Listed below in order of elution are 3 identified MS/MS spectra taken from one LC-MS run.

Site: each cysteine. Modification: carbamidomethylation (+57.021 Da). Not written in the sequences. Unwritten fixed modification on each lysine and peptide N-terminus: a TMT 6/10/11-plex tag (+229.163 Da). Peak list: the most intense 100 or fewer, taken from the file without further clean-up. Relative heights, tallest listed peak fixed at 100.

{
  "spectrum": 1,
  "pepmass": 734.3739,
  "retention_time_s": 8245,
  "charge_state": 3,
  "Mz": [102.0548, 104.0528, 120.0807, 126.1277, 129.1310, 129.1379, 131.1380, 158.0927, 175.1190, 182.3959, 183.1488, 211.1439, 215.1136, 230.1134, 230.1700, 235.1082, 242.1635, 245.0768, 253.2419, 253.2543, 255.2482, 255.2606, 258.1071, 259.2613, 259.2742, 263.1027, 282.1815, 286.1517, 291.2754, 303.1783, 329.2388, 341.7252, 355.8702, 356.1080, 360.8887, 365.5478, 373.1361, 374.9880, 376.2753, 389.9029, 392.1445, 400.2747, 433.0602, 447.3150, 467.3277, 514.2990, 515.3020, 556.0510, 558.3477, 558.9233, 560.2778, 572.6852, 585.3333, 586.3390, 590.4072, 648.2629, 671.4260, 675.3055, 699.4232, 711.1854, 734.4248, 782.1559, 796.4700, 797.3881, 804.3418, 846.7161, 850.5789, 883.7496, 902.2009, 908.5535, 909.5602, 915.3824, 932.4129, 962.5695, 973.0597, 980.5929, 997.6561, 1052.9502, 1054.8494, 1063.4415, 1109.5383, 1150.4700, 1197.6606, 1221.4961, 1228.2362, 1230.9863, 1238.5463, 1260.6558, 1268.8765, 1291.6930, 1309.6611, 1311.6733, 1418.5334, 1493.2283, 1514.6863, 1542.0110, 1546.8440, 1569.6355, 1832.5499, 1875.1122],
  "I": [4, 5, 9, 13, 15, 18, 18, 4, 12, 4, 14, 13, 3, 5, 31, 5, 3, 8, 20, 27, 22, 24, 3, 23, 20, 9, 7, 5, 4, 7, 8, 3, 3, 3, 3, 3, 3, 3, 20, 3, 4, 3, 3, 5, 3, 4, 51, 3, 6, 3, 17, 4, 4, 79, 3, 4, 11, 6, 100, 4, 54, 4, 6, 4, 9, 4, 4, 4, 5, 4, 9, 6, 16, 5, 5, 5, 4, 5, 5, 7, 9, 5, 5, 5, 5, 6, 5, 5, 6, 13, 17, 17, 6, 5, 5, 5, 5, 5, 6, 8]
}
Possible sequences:
#1 VADALPLAASMQEDEQAGR [0.99]
Elemental formula: C89[13C]4H154N25[15N]O33S
Calculated mass: 2200.0997 Da
Taxon: Mytilus galloprovincialis
Fragment ions:
102.0548 imm. E
104.0528 imm. M
126.1277 reporter ion
129.1310 reporter ion
129.1379 reporter ion
131.1380 reporter ion
158.0927 y1-NH3
175.1190 y1
183.1488 int LP-CO
211.1439 int LP
215.1136 y2-NH3
230.1134 int AAS
230.1700 whole tag
245.0768 int ED
258.1071 int QE
282.1815 int ALP
286.1517 y3-NH3
303.1783 y3
329.2388 b1
373.1361 int QED
400.2747 b2
515.3020 b3
558.3477 a4
560.2778 y5
586.3390 b4
671.4260 a5
675.3055 y6
699.4232 b5
796.4700 b6
804.3418 y7
909.5602 b7
915.3824 y8-NH3
932.4129 y8
980.5929 b8
1063.4415 y9
1150.4700 y10

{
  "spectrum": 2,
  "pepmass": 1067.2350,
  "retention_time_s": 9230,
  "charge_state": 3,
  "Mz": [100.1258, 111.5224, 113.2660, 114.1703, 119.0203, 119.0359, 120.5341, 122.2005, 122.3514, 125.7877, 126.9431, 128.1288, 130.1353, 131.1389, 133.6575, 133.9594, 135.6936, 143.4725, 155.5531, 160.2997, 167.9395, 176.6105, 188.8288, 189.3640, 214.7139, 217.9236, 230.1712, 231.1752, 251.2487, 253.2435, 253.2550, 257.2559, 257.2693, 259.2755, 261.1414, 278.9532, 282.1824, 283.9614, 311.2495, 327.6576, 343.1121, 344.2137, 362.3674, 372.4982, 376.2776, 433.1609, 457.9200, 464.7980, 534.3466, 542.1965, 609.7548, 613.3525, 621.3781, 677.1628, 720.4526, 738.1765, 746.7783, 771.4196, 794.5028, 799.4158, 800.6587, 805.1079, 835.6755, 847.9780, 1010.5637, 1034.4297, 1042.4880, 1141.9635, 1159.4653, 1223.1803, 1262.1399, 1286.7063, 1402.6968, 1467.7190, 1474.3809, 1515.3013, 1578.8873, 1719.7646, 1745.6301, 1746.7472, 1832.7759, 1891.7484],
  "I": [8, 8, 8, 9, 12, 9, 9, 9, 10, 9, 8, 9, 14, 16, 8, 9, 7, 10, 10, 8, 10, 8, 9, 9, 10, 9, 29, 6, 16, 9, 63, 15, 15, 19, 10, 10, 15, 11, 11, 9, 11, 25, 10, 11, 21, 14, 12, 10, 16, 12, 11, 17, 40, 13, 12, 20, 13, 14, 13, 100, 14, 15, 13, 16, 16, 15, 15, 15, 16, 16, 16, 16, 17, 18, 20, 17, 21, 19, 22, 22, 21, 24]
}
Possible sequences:
#1 NPATGEPLATTIQGEQEDVDLAVSSAK [0.90]
Elemental formula: C131[13C]8H229N33[15N]2O50
Calculated mass: 3198.6662 Da
Taxon: Mytilus galloprovincialis
Fragment ions:
128.1288 reporter ion
130.1353 reporter ion
131.1389 reporter ion
230.1712 whole tag
231.1752 whole tag isotope
344.2137 b1
376.2776 y1
534.3466 y3
613.3525 b4
621.3781 y4
720.4526 y5
771.4196 a6
799.4158 b6

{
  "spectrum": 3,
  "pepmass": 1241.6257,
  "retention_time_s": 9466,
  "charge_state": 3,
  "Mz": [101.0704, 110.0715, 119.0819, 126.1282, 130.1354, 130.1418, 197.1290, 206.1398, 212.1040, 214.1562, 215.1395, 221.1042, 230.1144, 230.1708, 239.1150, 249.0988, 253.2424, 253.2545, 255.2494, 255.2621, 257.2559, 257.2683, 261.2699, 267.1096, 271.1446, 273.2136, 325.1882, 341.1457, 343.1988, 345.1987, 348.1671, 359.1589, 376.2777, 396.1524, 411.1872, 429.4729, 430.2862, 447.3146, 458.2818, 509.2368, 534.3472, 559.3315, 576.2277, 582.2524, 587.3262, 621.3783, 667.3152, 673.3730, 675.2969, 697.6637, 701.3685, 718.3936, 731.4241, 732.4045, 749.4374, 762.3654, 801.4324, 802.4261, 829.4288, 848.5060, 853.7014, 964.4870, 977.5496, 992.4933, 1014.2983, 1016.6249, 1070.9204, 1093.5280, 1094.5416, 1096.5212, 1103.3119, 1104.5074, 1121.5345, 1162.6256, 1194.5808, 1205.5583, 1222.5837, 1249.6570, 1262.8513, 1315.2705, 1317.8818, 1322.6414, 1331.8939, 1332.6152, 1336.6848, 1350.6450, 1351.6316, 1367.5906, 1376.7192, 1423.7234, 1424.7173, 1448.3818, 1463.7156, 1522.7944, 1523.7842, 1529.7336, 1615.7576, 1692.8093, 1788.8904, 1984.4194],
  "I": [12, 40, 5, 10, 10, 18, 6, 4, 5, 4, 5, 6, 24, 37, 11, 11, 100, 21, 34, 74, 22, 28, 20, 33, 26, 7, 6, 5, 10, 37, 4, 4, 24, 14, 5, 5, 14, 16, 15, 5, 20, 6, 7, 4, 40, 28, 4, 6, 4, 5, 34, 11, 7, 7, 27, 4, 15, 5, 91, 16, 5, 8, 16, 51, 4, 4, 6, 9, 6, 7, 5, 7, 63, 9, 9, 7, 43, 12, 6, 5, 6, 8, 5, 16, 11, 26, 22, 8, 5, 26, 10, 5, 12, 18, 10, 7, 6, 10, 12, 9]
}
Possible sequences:
#1 DIENQYETQITQIEHEVSSSGQEVQSSAK [0.90]
Elemental formula: C151[13C]8H254N40[15N]2O60
Calculated mass: 3721.8325 Da
Taxon: Homo sapiens
Fragment ions:
101.0704 imm. Q
110.0715 imm. H
126.1282 reporter ion
130.1354 reporter ion
130.1418 reporter ion
197.1290 int IT-H2O
212.1040 int TQ-H2O
215.1395 int IT
230.1144 int TQ
230.1708 whole tag
239.1150 int EH-CO
249.0988 int EH-H2O
267.1096 int EH
325.1882 int TQI-H2O
341.1457 int ETQ-H2O
343.1988 int TQI
345.1987 b1
359.1589 int ETQ
376.2777 y1
396.1524 int EHE
430.2862 a2
447.3146 y2
458.2818 b2
509.2368 int IEHE
534.3472 y3
559.3315 a3
587.3262 b3
621.3783 y4
673.3730 a4
701.3685 b4
731.4241 y5-H2O
732.4045 y5-NH3
749.4374 y5
801.4324 a5
829.4288 b5
848.5060 y6
977.5496 y7
992.4933 b6
1104.5074 b7-NH3
1121.5345 b7
1162.6256 y9
1194.5808 a8
1205.5583 b8-NH3
1222.5837 b8
1249.6570 y10
1322.6414 a9
1332.6152 b9-H2O
1336.6848 y11
1350.6450 b9
1423.7234 y12
1424.7173 y12 isotope
1463.7156 b10
1522.7944 y13
1788.8904 y15

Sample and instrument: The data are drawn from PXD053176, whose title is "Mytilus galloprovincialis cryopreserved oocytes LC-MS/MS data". Species: Mytilus galloprovincialis. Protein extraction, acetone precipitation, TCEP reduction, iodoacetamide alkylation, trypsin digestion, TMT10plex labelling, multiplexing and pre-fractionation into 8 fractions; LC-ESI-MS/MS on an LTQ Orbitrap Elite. Conditions of this sample: material: oocytes; multiplexed conditions: seawater control, DMSO 1.5 M, ethylene glycol 1.5 M, each cryoprotectant with flash freezing or monitored slow freezing; fraction: 3. The protein sample was treated with trypsin for digestion. The mass spectrometer used for acquisition was LTQ Orbitrap Elite.